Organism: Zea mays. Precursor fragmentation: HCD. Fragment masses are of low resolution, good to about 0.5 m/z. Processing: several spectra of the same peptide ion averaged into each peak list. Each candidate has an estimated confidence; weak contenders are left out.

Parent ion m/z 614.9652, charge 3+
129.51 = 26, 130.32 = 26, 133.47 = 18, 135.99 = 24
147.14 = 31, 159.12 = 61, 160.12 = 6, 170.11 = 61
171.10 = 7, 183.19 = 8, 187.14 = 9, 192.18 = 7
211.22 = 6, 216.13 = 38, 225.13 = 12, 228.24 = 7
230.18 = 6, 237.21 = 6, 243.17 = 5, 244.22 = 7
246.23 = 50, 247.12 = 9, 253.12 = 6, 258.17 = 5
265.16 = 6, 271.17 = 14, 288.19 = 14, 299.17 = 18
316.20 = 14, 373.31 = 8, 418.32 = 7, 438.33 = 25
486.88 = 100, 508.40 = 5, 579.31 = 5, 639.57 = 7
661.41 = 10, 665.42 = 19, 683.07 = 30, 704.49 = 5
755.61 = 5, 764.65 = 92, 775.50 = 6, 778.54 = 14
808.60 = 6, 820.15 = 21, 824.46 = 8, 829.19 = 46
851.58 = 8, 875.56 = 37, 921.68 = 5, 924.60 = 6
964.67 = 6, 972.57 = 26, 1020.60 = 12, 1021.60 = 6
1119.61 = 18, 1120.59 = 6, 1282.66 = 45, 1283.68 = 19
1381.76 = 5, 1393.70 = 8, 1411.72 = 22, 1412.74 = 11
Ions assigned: 147.14 (y1 +K), 246.23 (y2 +V), 418.32 (y4 +GD), 661.41 (y6 +GW), 824.46 (y7 +Y), 1020.60 (y9 +PV), 639.57 (y11++ +TR), 683.07 (y12++ +S), 764.65 (y13++ +Y), 829.19 (y14++ +E), 316.20 (b2 +WE), 228.24 (y2-H2O), 755.61 (y13-H2O++), 820.15 (y14-H2O++), 704.49 (b11-H2O++), 288.19 (a2), 135.99 (immonium Y), 159.12 (immonium W), 1021.60 (y9 isotope)
Match: WEYSTRPVYGWGDVK
Match confidence: almost certain
Elemental formula: C87H119N21O24 | Bonds covered: 10 of 14 | Protein match: Tocopherol cyclase, chloroplastic (SXD1, Q94FY8) | Species: Zea mays